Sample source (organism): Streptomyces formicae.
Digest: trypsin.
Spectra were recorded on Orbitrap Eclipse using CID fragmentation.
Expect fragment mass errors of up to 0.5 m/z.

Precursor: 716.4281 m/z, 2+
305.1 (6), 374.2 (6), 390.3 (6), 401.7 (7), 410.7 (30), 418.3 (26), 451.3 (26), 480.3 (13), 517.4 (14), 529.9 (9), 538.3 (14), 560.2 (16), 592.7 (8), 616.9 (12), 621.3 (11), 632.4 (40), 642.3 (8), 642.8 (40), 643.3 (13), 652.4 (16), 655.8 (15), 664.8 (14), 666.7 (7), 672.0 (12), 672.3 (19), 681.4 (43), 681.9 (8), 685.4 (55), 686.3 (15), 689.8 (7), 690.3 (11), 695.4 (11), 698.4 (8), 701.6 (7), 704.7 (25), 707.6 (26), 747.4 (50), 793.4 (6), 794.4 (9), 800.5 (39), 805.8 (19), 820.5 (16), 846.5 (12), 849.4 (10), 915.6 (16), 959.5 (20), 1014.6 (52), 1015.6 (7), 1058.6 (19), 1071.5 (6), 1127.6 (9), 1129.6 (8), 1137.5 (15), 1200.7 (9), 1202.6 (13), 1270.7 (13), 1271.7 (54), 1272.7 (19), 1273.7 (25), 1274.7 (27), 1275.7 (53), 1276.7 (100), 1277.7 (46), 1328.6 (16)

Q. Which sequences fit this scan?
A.
1) [TMTpro]-LVDDVLVAAGR (99%)

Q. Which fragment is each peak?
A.
  374.2 y4
  390.3 a1
  418.3 b1
  517.4 b2
  632.4 b3
  685.4 y7
  686.3 y7 13C
  707.6 p-18^2
  747.4 b4
  800.5 y8
  846.5 b5
  915.6 y9
  959.5 b6
  1014.6 y10
  1015.6 y10 13C
  1058.6 b7
  1129.6 b8
  1200.7 b9

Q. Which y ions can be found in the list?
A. y4, y7, y8, y9 and y10.

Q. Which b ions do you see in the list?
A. b1, b2, b3, b4, b5, b6, b7, b8 and b9.

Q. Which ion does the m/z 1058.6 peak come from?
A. For m/z 1058.6, the assignment is b7: the first 7 residues (LVDDVLV), charge 1+.